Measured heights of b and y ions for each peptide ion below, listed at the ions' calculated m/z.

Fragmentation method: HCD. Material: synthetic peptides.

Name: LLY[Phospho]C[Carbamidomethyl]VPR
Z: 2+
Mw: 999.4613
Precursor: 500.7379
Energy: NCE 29
mz: [175.12, 227.18, 272.17, 371.24, 444.20, 470.21, 531.27, 630.24, 774.30, 887.38]
intensity: [8, 12, 41, 5, 42, 5, 22, 1, 100, 34]
assignment: ["y1", "b2", "y2", "y3", "y6++", "b3", "y4", "b4", "y5", "y6"]

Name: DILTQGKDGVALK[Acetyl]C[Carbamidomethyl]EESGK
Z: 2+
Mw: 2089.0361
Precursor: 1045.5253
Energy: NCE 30
mz: [147.11, 204.13, 229.12, 291.17, 342.20, 420.21, 443.25, 549.25, 571.31, 628.33, 709.28, 760.37, 871.45, 874.93, 879.39, 931.47, 988.01, 992.47, 1027.54, 1063.51, 1219.60, 1334.63, 1462.72, 1519.74, 1647.80]
intensity: [6, 15, 100, 68, 49, 29, 36, 26, 6, 7, 71, 6, 40, 39, 61, 31, 7, 38, 27, 81, 51, 46, 6, 39, 8]
assignment: ["y1", "y2", "b2", "y3", "b3", "y4", "b4", "y5", "b5", "b6", "y6", "y14++", "b8", "y16++", "y7", "y17++", "y18++", "y8", "b10", "y9", "y11", "y12", "y13", "y14", "y15"]

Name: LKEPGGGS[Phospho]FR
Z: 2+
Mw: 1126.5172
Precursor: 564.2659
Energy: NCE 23
mz: [175.12, 242.19, 322.19, 330.63, 371.23, 379.16, 443.68, 507.72, 603.23, 660.25, 757.30, 806.34, 886.35]
intensity: [5, 53, 12, 4, 75, 4, 5, 15, 3, 6, 100, 3, 25]
assignment: ["y1", "b2", "y2", "y6++", "b3", "y7++", "y8++", "y9++", "y5", "y6", "y7", "b8", "y8"]

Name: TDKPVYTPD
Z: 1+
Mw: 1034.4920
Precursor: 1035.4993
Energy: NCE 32
mz: [231.10, 332.15, 345.18, 442.23, 495.21, 541.30, 691.33, 704.36, 805.41, 819.42]
intensity: [44, 16, 31, 25, 6, 59, 39, 61, 100, 14]
assignment: ["y2", "y3", "b3", "b4", "y4", "b5", "y6", "b6", "b7", "y7"]

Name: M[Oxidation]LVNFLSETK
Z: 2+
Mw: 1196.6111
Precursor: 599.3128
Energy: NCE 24
mz: [147.11, 248.16, 261.13, 360.20, 377.20, 464.24, 469.25, 474.24, 577.32, 621.31, 724.39, 734.39, 821.42, 838.43, 937.50, 950.47, 1050.58]
intensity: [7, 19, 65, 64, 6, 30, 3, 7, 22, 9, 21, 6, 5, 100, 95, 2, 10]
assignment: ["y1", "y2", "b2", "b3", "y3", "y4", "y8++", "b4", "y5", "b5", "y6", "b6", "b7", "y7", "y8", "b8", "y9"]

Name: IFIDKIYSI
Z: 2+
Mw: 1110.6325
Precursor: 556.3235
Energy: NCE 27
mz: [132.10, 219.13, 261.16, 312.19, 374.24, 382.20, 426.25, 489.27, 499.78, 617.37, 623.38, 730.45, 738.40, 851.49, 893.51, 980.55, 998.56]
intensity: [11, 19, 64, 1, 3, 3, 3, 2, 4, 12, 6, 8, 35, 100, 10, 9, 31]
assignment: ["y1", "y2", "b2", "y5++", "b3", "y3", "y7++", "b4", "y8++", "b5", "y5", "b6", "y6", "y7", "b7", "b8", "y8"]

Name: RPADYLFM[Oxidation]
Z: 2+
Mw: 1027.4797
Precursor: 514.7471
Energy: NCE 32
mz: [166.05, 254.16, 313.12, 325.20, 432.22, 440.23, 603.29, 716.37, 863.44]
intensity: [100, 2, 53, 1, 1, 33, 43, 84, 52]
assignment: ["y1", "b2", "y2", "b3", "b7++", "b4", "b5", "b6", "b7"]

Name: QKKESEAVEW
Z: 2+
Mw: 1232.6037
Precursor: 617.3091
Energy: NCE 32
mz: [205.10, 334.14, 401.21, 515.26, 730.37, 801.41, 900.48, 977.46, 1029.52]
intensity: [100, 19, 8, 10, 8, 17, 37, 10, 29]
assignment: ["y1", "y2", "b7++", "b9++", "b6", "b7", "b8", "y8", "b9"]

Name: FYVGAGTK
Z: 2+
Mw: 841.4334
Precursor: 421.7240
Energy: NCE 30
mz: [147.11, 248.16, 305.18, 311.14, 376.22, 433.24, 532.31, 695.37]
intensity: [4, 6, 10, 19, 7, 44, 100, 33]
assignment: ["y1", "y2", "y3", "b2", "y4", "y5", "y6", "y7"]

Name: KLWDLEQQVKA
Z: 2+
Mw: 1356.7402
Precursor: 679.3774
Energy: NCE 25
mz: [218.15, 242.19, 317.22, 428.27, 445.28, 465.75, 521.27, 543.29, 558.79, 570.81, 573.34, 615.33, 634.85, 656.38, 702.38, 785.42, 815.46, 913.48, 930.49, 1041.54, 1116.57, 1140.60, 1229.65]
intensity: [53, 18, 11, 14, 7, 4, 7, 22, 4, 9, 14, 4, 8, 9, 13, 20, 19, 11, 24, 31, 82, 100, 41]
assignment: ["y2", "b2", "y3", "b3", "y4", "y8++", "b8++", "b4", "y9++", "b9++", "y5", "y10++", "b10++", "b5", "y6", "b6", "y7", "b7", "y8", "b8", "y9", "b9", "y10"]

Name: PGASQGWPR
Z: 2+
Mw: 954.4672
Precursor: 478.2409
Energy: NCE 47
mz: [155.08, 175.12, 226.12, 272.17, 313.15, 458.25, 515.27, 643.33, 730.36, 801.40, 858.42]
intensity: [100, 74, 24, 52, 8, 7, 31, 9, 25, 19, 66]
assignment: ["b2", "y1", "b3", "y2", "b4", "y3", "y4", "y5", "y6", "y7", "y8"]